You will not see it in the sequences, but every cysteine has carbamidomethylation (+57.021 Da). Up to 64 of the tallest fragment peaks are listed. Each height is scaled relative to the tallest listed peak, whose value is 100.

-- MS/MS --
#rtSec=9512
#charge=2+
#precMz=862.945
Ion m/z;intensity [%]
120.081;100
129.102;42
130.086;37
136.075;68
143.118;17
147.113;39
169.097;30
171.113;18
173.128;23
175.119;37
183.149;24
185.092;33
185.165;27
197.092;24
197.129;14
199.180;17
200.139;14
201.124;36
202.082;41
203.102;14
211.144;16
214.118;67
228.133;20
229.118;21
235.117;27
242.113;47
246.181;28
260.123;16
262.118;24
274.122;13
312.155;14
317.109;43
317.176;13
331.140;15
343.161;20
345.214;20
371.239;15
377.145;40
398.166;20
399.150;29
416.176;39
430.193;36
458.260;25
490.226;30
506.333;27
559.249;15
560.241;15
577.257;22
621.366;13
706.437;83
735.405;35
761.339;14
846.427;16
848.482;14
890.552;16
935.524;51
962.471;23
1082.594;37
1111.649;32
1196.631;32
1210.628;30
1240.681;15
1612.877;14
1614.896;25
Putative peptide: VNSDINFSINDFIVK [0.99]
Molecular formula: C78H121N19O25 | Explained intensity: 44% | Neutral mass: 1723.875 Da | Order not shown by the fragments: V1-N2, S3-D4, F12-I13
Peak labels:
mz,ion
147.11,y1
246.18,y2
506.33,y4
621.37,y5
735.41,y6
848.48,y7
935.52,y8
1082.59,y9
1196.63,y10
214.12,b2
416.18,b4
129.10,y1-H2O
130.09,y1-NH3
197.09,b2-NH3
398.17,b4-H2O
399.15,b4-NH3
317.11,internal NSD
343.16,internal DIN
377.15,internal NDF
430.19,internal NSDI
490.23,internal DINF
120.08,F immonium

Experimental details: Derived from Schistosoma mansoni. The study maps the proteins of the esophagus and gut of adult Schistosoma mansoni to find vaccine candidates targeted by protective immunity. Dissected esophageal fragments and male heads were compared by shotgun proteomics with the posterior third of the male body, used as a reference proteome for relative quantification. Sample details: material: male head; time: adult, 45 days after mouse infection; sex: male. Digested with trypsin.